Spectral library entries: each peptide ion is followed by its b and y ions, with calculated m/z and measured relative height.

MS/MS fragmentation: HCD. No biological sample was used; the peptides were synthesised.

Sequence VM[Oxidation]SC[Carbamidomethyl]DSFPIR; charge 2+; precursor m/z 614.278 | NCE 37
175.119	24	y1
247.111	18	b2
288.203	3	y2
334.143	4	b3
385.256	47	y3
447.711	1	y7^2+
532.324	15	y4
564.744	1	y9^2+
619.356	64	y5
734.383	28	y6
894.414	26	y7
981.446	100	y8
1128.481	2	y9

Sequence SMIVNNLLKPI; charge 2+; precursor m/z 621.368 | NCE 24
132.102	1	y1
219.080	18	b2
229.155	100	y2
332.164	16	b3
357.250	26	y3
431.232	6	b4
455.790	1	y8^2+
470.334	7	y4
507.294	1	b9^2+
512.332	7	y9^2+
545.275	1	b5
555.821	2	b10^2+
577.852	1	y10^2+
583.418	2	y5
659.318	3	b6
697.461	4	y6
772.402	16	b7
811.504	18	y7
885.486	22	b8
910.572	23	y8
1013.581	21	b9
1023.656	15	y9

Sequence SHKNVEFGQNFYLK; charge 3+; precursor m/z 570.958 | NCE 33
147.113	64	y1
177.100	4	b3^2+
225.098	89	b2
234.122	14	b4^2+
260.197	50	y2
283.656	12	b5^2+
342.689	2	y5^2+
348.177	24	b6^2+
353.193	18	b3
406.719	3	y6^2+
421.711	19	b7^2+
423.260	52	y3
435.229	1	y7^2+
450.222	12	b8^2+
467.236	30	b4
508.764	8	y8^2+
514.251	7	b9^2+
566.305	31	b5
570.329	57	y4
573.285	3	y9^2+
644.807	14	b11^2+
684.372	60	y5
695.347	42	b6
726.339	7	b12^2+
743.888	10	y12^2+
812.418	25	y13^2+
812.430	25	y6
842.416	9	b7
869.452	100	y7
899.437	5	b8
1016.520	59	y8
1027.496	3	b9
1141.538	3	b10
1145.563	6	y9
1288.607	2	b11
1358.674	2	y11

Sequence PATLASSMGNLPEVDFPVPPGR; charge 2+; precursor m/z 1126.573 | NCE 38
169.097	30	b2
175.119	17	y1
232.140	3	y2
270.145	63	b3
329.193	12	y3
383.229	14	b4
426.246	93	y4
454.266	12	b5
525.314	4	y5
541.298	4	b6
622.367	32	y6
769.436	100	y7
816.392	3	b9
884.462	7	y8
983.531	9	y9
1209.626	37	y11
1322.710	9	y12
1436.753	4	y13
1493.775	14	y14
1624.815	6	y15
1711.847	6	y16
1798.879	6	y17

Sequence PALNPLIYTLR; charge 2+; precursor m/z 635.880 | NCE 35
169.097	78	b2
175.119	12	y1
282.181	33	b3
288.203	2	y2
389.251	4	y3
396.224	27	b4
438.271	17	y7^2+
493.277	2	b5
495.293	1	y8^2+
552.314	18	y4
606.361	2	b6
665.398	17	y5
778.482	9	y6
875.535	100	y7
989.578	32	y8
1102.662	22	y9
1173.699	11	y10

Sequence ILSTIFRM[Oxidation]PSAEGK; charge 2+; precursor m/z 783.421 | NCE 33
147.113	29	y1
204.134	100	y2
227.175	60	b2
314.207	10	b3
333.177	20	y3
404.214	18	y4
415.255	11	b4
491.246	4	y5
528.339	6	b5
588.299	30	y6
626.821	9	y11^2+
670.337	31	y12^2+
726.879	23	y13^2+
735.334	7	y7
831.509	22	b7
891.435	12	y8
978.544	12	b8
1038.504	29	y9
1151.588	14	y10
1233.666	11	b11
1252.635	6	y11
1339.667	37	y12
1362.709	23	b12
1419.730	8	b13
1452.752	5	y13

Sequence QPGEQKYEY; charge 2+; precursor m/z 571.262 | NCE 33
182.081	100	y1
226.119	2	b2
283.140	1	b3
311.124	10	y2
412.183	16	b4
416.203	1	b7^2+
474.187	5	y3
480.725	23	b8^2+
507.232	15	y8^2+
602.282	23	y4
668.336	1	b6
730.341	12	y5
859.383	2	y6
916.405	13	y7
960.442	4	b8
1013.457	3	y8

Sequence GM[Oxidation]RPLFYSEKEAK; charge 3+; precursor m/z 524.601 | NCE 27
147.113	17	y1
218.150	55	y2
238.147	4	y4^2+
286.155	7	b5^2+
302.669	2	y5^2+
346.185	36	y6^2+
347.193	7	y3
359.689	20	b6^2+
361.165	7	b3
427.716	46	y7^2+
441.221	18	b7^2+
458.218	2	b4
475.287	13	y4
484.737	5	b8^2+
501.251	11	y8^2+
571.302	51	b5
604.330	22	y5
606.319	7	y10^2+
613.305	4	b10^2+
677.827	64	b11^2+
684.370	7	y11^2+
691.362	100	y6
713.345	17	b12^2+
718.370	69	b6
854.425	51	y7
881.434	12	b7
968.466	4	b8
1001.494	9	y8
1097.508	7	b9

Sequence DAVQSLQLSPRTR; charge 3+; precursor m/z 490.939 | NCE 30
175.119	3	y1
187.071	21	b2
265.164	1	y4^2+
276.167	1	y2
286.140	7	b3
308.680	2	y5^2+
365.222	3	y6^2+
414.198	1	b4
429.251	7	y7^2+
485.793	11	y8^2+
529.309	69	y9^2+
529.320	69	y4
593.339	100	y10^2+
616.353	3	y5
642.873	32	y11^2+
648.849	1	b12^2+
729.437	2	y6
857.495	1	y7
970.579	1	y8

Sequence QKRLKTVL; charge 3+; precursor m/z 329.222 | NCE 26
132.102	100	y1
231.170	5	y2
327.724	3	b5^2+
365.253	3	y6^2+
378.248	8	b6^2+
427.782	20	b7^2+
429.300	6	y7^2+
526.346	6	b4
654.441	7	b5
755.489	4	b6